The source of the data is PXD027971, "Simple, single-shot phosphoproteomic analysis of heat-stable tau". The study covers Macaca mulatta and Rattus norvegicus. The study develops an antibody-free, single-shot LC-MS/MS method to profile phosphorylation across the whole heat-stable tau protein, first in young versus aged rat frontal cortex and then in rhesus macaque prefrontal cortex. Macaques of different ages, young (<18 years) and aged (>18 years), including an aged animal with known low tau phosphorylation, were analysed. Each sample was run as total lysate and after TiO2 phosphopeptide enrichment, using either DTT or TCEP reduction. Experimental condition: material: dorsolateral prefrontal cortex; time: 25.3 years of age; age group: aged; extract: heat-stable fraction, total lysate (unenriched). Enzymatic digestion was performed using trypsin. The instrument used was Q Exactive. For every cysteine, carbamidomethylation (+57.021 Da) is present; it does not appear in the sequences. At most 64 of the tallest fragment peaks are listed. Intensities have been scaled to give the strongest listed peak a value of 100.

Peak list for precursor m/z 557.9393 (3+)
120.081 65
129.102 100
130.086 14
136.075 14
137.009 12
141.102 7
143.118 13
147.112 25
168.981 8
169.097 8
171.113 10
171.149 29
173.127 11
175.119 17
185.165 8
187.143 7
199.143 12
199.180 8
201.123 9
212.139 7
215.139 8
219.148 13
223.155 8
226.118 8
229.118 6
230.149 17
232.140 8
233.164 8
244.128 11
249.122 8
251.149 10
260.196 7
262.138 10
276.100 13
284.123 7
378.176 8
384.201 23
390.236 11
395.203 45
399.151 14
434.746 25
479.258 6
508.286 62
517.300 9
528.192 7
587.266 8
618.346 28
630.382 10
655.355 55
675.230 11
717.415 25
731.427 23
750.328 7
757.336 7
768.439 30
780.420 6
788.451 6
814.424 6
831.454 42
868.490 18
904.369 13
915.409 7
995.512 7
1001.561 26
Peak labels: 175.119: y1+ +R, 232.140: y2+ +G, 395.203: y3+ +Y, 508.286: y4+ +I, 655.355: y5+ +F, 768.439: y6+ +L, 230.149: b2+ +TK, 757.336: b7+, 904.369: b8+ +M(ox), 378.176: y3-NH3+, 212.139: b2-H2O+, 284.123: internal-PAD, 399.151: internal-PADD, 528.192: internal-PADDE, 675.230: internal-PADDEM(ox), 120.081: immonium F, 136.075: immonium Y
Interpretation: TKPADDEM(ox)LFIYGR (confident)
Mods: oxidation on M8
Chemical formula: C74H114N18O24S
Share of listed intensity explained: 36%
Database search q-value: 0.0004
Neutral mass: 1670.796 Da
Order not fixed by the main ion series: T1-K2, P3-E7
Likely co-fragmented peptide: LGINSLQELK, charge 2, m/z 557.83; its peaks: 147.112: y1+, 171.113: b2+, 260.196: y2+, 517.300: y4+, 630.382: y5+, 717.415: y6+, 831.454: y7+, 1001.561: y9+